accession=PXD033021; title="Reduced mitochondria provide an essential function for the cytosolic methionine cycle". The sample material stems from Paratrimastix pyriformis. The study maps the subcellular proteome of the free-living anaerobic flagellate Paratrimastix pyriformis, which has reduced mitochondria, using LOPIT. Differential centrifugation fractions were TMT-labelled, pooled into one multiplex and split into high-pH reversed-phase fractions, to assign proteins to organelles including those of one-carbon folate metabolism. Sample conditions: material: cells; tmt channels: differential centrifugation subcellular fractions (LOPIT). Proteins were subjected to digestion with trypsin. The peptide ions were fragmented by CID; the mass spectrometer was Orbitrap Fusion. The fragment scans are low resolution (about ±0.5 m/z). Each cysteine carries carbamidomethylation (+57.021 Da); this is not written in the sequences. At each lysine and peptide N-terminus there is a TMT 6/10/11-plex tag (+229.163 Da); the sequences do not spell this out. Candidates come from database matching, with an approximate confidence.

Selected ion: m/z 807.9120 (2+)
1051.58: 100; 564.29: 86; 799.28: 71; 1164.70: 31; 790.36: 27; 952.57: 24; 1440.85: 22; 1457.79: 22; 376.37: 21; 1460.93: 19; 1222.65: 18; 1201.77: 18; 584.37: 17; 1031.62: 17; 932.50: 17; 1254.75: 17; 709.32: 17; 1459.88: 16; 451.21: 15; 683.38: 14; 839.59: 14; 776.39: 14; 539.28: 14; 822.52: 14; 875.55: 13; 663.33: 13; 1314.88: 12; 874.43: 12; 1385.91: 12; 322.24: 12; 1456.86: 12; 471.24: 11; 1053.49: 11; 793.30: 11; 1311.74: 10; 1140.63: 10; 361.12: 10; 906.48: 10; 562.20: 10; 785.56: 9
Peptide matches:
1. MNSFINDIFER 0.99
Mods: only the fixed ones | Elemental formula: C69[13C]4H112N17[15N]O21S | Theoretical neutral mass: 1613.8075 Da | Bond coverage: 9 of 10 | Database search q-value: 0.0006 | Protein match: Histone H2B (PAPYR_3997, A0ABQ8UJD0) | Measured neutral mass: 1613.809 Da | Cleavage: one end was not made by the enzyme | Order not fixed by the main ion series: N6-D7
Interpreted peaks:
b1: 361.12
y3: 451.21
y4: 564.29
b4: 709.32
y6-NH3: 776.39
y6: 793.30
precursor-H2O^2+: 799.28
b5: 822.52
y7: 906.48
b7: 1051.58
y8: 1053.49
y9: 1140.63
b8: 1164.70
y10: 1254.75
b9: 1311.74
b10: 1440.85